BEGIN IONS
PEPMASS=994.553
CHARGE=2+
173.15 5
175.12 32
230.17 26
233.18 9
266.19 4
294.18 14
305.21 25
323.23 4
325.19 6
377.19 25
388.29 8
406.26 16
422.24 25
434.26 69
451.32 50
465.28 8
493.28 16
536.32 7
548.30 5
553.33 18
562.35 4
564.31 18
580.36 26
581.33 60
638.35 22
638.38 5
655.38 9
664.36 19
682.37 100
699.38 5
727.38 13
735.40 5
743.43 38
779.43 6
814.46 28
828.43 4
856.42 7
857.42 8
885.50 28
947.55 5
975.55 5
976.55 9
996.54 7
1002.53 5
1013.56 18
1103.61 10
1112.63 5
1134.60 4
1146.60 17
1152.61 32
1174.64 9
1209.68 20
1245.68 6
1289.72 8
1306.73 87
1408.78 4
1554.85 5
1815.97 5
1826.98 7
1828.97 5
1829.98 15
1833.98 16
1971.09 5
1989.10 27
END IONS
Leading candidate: [TMTpro]-EFTPPVQAAYQ[Deamidated]K[TMTpro]
Match confidence: 99%
Modified residues: a TMTpro tag on the N-terminus, deamidation on Q11 and a TMTpro tag on K12 | Cleavages seen: 11 of 11 | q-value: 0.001 | Measured neutral mass: 1987.091 Da | Stretches of unproven order: none
Ion assignments:
294.18 → internal PPV
305.21 → tag ion
325.19 → internal PVQ
406.26 → a1
422.24 → internal PPVQ
434.26 → b1
451.32 → y1
493.28 → internal PPVQA
548.30 → y7-17^2
553.33 → a2
562.35 → y2-18
564.31 → internal PPVQAA
580.36 → y2
581.33 → b2
664.36 → b3-18
682.37 → b3
743.43 → y3
779.43 → b4
814.46 → y4
885.50 → y5
947.55 → a6
975.55 → b6
996.54 → y6-17
1013.56 → y6
1103.61 → b7
1112.63 → y7
1174.64 → b8
1209.68 → y8
1245.68 → b9
1289.72 → y9-17
1306.73 → y9
1554.85 → y11

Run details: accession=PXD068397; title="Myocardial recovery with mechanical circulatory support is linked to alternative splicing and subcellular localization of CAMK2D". Organism(s): Homo sapiens. Protease used: trypsin. Spectra were acquired on Q Exactive HF-X. These are deconvoluted peaks, so an ion of higher charge, the precursor included, can appear at its 1+ m/z.